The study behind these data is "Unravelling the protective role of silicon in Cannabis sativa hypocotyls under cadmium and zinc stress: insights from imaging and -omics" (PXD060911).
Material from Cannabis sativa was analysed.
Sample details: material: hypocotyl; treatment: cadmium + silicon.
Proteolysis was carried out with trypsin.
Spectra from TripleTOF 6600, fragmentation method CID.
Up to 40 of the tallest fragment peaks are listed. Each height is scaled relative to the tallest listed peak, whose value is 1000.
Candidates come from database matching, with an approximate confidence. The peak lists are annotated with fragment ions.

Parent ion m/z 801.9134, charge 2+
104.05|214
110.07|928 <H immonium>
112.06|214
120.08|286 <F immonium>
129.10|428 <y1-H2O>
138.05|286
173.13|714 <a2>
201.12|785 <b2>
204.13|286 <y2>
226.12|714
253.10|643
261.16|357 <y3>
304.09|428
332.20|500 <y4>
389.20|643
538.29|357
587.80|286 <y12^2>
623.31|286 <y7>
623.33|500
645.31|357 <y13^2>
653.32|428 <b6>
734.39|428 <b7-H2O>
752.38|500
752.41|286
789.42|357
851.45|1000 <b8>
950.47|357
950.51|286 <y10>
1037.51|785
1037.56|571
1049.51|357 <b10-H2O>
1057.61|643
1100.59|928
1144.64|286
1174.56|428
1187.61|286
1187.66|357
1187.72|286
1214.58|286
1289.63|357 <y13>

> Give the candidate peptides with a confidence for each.
SLIDHSVVESFGAGGK - very high, 99%